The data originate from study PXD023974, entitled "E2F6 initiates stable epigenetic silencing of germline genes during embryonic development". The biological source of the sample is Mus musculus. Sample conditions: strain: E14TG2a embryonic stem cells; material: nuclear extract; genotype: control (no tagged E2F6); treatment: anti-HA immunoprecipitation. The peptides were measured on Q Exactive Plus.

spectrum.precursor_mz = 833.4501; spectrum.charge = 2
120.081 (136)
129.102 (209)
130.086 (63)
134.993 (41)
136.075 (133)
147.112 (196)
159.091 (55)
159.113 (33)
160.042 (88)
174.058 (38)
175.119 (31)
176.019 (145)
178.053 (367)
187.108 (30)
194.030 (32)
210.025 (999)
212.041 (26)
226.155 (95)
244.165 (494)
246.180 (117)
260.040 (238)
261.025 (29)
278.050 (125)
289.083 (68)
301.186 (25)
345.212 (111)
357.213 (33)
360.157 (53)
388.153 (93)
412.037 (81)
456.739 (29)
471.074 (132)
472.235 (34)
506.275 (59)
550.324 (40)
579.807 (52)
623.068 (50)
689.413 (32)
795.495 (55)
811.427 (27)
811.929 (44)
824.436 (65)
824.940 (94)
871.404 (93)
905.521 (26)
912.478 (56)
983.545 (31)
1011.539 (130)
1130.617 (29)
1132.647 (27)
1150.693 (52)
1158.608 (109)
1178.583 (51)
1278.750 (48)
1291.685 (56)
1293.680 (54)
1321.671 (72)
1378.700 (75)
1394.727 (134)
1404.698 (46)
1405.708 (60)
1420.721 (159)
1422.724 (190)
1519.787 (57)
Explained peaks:
* 129.102 = y1-H2O+
* 147.112 = y1+
* 1420.721 = b12+
* 246.180 = y2+
* 824.940 = prec-NH3++
* 388.153 = b3+
* 871.404 = b7+
* 289.083 = b2+
* 130.086 = y1-NH3+
* 1519.787 = b13+
* 1291.685 = b11+
* 795.495 = y7+
* 360.157 = a3+
* 1150.693 = y10+
* 1178.583 = b10+
* 1278.750 = y11+
* 550.324 = internal PPLLE
* 174.058 = b1+
* 357.213 = y3-H2O+
* 689.413 = y12++
Candidate sequences:
1. (ac)-MDVQAQRPPLLEVK | 0.98
Mods: acetylation on the N-terminus
Cleavages seen: 9 of 13
Protein match: Kinesin-like protein KIFC1 (Kifc1, Q9QWT9)
Location: 1-14